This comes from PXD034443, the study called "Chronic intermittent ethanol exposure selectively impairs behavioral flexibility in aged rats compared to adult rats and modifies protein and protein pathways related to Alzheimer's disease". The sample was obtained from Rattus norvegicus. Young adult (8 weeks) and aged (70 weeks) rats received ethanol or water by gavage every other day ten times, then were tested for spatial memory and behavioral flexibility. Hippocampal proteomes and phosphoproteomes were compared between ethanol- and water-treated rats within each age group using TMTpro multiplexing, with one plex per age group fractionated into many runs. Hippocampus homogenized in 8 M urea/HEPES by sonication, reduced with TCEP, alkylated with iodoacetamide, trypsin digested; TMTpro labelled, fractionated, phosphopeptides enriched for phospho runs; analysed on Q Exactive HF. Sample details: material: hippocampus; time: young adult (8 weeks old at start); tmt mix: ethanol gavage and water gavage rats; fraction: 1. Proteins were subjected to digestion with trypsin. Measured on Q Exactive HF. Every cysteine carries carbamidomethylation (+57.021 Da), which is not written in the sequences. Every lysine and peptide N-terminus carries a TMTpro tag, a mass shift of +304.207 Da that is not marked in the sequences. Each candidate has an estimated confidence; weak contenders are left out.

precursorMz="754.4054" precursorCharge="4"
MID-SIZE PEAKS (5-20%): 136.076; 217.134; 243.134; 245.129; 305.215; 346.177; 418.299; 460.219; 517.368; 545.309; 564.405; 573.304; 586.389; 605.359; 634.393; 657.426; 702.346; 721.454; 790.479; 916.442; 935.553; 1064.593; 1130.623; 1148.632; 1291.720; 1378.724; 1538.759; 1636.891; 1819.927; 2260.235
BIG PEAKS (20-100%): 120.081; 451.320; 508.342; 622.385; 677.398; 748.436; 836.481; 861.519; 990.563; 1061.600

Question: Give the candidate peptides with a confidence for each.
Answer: IVCAIEASETPFTGGIEVDVNGK
Posterior probability: 99%

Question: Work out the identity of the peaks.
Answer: {"120.081": "Imm-F", "217.134": "internal-PF-CO", "243.134": "internal-IE", "245.129": "internal-PF", "305.215": "whole tag", "346.177": "internal-TPF", "418.299": "b1+", "451.320": "y1+", "460.219": "internal-PFTGG", "508.342": "y2+", "517.368": "b2+", "573.304": "internal-PFTGGI", "605.359": "y3-NH3+", "622.385": "y3+", "677.398": "b3+", "721.454": "y4+", "748.436": "b4+", "836.481": "y5+", "861.519": "b5+", "935.553": "y6+", "990.563": "b6+", "1061.600": "b7+", "1064.593": "y7+", "1130.623": "b8-H2O+", "1148.632": "b8+", "1291.720": "y10+", "1378.724": "b10+", "1636.891": "y13+", "1819.927": "b15-H2O+"}

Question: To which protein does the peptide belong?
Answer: Plexin-B2 (Plxnb2, A6K7K6), residues 861 to 883.

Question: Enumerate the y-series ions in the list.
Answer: y1, y2, y3, y4, y5, y6, y7, y10 and y13.

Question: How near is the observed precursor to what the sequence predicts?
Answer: The calculated m/z equals 754.4055; accordingly, the error equals -0.1 ppm.